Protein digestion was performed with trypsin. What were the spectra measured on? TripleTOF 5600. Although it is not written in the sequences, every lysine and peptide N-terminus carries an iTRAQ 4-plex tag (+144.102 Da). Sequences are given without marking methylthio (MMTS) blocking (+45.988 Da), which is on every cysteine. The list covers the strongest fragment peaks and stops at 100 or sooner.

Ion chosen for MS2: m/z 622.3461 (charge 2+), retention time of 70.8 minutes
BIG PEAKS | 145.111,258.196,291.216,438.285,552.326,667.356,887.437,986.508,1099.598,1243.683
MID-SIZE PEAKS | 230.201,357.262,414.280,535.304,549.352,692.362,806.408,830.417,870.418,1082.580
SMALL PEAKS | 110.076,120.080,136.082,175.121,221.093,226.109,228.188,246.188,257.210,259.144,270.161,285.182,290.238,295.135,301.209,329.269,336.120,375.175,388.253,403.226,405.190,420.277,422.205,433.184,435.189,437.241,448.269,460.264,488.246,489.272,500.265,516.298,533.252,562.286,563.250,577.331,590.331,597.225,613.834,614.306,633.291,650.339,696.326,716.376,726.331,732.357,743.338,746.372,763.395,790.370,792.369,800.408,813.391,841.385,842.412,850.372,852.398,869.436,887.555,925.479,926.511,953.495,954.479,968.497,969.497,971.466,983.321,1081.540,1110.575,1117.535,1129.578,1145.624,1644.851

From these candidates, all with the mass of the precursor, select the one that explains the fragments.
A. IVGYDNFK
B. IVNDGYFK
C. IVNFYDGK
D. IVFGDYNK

Option A. Ion types: b and y; matched: 12 for A, 8 for B, 6 for C and 6 for D.

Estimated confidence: 0.95
Fragment assignments:
291.216,y1
438.285,y2
552.326,y3
667.356,y4
830.417,y5
887.437,y6
986.508,y7
258.196,b1
357.262,b2
414.280,b3
806.408,b6
953.495,b7
420.277,y2-H2O
535.304,y3-NH3
813.391,y5-NH3
869.436,y6-H2O
870.418,y6-NH3
968.497,y7-H2O
969.497,y7-NH3
230.201,a1
329.269,a2
613.834,precursor-NH3++
221.093,int(GY)
336.120,int(GYD)
435.189,int(VGYD)
120.080,Imm-F
145.111,cleaved tag